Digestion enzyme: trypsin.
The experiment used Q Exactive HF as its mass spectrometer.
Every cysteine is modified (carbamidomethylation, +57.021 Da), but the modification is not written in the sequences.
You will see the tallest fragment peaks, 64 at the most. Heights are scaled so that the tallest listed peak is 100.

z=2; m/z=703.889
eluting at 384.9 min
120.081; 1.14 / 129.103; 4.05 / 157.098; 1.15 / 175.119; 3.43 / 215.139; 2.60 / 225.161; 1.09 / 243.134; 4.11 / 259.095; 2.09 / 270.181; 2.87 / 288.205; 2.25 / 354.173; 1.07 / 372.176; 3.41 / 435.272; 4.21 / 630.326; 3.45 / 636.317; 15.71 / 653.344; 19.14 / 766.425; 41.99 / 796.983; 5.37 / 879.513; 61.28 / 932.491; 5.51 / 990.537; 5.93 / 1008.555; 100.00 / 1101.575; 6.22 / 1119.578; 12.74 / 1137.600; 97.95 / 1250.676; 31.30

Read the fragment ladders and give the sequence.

The 2+ precursor ion, m/z 703.889, has neutral mass 1405.763 Da.

Here is the y series, read from the C-terminus and starting from water plus a proton (19.018):
y1 175.119: +156.101 = R
y2 288.205: +113.086 = L/I
y3 435.272: +147.067 = F
y 653.344: +218.072 = a gap consistent with A + M(+15.99), or M + S
y 766.425: +113.081 = L/I
y 879.513: +113.088 = L/I
y 1008.555: +129.042 = E
y 1137.600: +129.045 = E
y 1250.676: +113.076 = L/I
Delta (MH+ - last y): 156.09 = a gap consistent with R, or G + V

Series: b; read from: N-terminus; start: a proton (1.007):
b 157.098: +156.091 = a gap consistent with R, or G + V
b 270.181: +113.083 = L/I
b 1119.578: +849.397 = a gap of unknown composition
The last b ion falls 269.18 short of MH+ minus water, which corresponds to a gap consistent with L/I + R

Result: [156.091 Da]LEELL[218.072 Da]FLR, incomplete where a mass is shown. Mass does not tell L from I, so L stands for either.

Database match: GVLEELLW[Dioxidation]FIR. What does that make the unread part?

156.091 = GV (calculated 156.090)
218.072 = W[Dioxidation] (calculated 218.069)
Peptide mass: 1405.761 Da (calculated).

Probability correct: 90%
Fragment ions: 1008.555: y7, 1137.600: y8, 879.513: y6, 766.425: y5, 1250.676: y9, 653.344: y4, 636.317: y4-NH3, 1119.578: b9, 1101.575: b9-H2O, 990.537: y7-H2O, 435.272: y3, 243.134: int LE, 129.103: a2, 175.119: y1, 372.176: int LEE, 270.181: b3, 215.139: int LE-CO, 288.205: y2, 259.095: int EE, 157.098: b2, 120.081: immonium F